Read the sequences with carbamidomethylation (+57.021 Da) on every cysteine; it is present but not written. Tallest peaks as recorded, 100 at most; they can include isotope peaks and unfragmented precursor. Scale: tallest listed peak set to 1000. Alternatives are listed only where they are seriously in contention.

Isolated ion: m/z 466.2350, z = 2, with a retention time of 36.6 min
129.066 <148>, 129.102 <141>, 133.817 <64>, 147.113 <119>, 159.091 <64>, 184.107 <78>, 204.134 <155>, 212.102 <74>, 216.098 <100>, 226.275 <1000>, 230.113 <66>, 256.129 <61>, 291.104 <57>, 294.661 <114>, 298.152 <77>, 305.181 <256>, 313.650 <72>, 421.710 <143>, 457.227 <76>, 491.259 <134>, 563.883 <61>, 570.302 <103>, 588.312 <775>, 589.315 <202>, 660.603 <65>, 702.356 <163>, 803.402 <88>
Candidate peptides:
1. AGTNPWTGK	0.99
Mods: none | Mass error: -0.5 ppm | Bond coverage: 7 of 8 | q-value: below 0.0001 | Species: Chlamydomonas reinhardtii
Assigned peaks: b2 = 129.066, y1-H2O = 129.102, y1 = 147.113, W immonium = 159.091, y2 = 204.134, b3-H2O = 212.102, internal TN = 216.098, b3 = 230.113, y5²⁺ = 294.661, y3 = 305.181, y8-H2O²⁺ = 421.710, p-H2O²⁺ = 457.227, y4 = 491.259, y5-H2O = 570.302, y5 = 588.312, y5 iso1 = 589.315, y6 = 702.356, y7 = 803.402

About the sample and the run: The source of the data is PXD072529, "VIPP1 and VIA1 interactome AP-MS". The study covers Synechocystis sp. PCC 6803 and Chlamydomonas reinhardtii. Recorded for this sample: extract: co-immunoprecipitation eluate, in-gel trypsin digest. The digestion used trypsin. How were the ions fragmented? By HCD.